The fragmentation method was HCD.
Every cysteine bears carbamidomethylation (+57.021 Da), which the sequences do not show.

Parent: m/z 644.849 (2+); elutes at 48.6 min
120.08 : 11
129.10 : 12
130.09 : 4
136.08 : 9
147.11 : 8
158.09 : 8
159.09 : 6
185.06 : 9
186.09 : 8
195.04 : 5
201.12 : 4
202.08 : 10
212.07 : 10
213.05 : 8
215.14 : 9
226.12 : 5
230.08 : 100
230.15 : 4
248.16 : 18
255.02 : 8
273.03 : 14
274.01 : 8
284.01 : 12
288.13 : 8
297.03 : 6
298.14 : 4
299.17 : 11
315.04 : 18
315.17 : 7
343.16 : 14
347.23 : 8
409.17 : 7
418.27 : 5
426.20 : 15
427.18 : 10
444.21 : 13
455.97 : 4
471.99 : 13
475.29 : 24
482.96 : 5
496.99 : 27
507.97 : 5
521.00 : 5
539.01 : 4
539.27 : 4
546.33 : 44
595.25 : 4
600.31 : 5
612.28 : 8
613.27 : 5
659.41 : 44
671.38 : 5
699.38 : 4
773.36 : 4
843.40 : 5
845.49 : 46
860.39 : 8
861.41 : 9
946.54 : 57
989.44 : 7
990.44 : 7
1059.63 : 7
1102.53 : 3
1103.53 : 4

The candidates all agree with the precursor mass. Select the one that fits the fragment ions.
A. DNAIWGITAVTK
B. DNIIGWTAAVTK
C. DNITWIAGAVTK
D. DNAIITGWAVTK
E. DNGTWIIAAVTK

DNITWIAGAVTK, option C.

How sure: near certain
Fragment annotation: y1 at 147.11, y2 at 248.16, y3 at 347.23, y4 at 418.27, y5 at 475.29, y6 at 546.33, y7 at 659.41, y8 at 845.49, y9 at 946.54, y10 at 1059.63, b2 at 230.08, b3 at 343.16, b4 at 444.21, y1-H2O at 129.10, y1-NH3 at 130.09, y2-H2O at 230.15, b2-H2O at 212.07, b2-NH3 at 213.05, b4-H2O at 426.20, b4-NH3 at 427.18, b5-H2O at 612.28, a2 at 202.08, a3 at 315.17, internal VT at 201.12, internal IT at 215.14, internal TW at 288.13, internal AGAV at 299.17, imm W at 159.09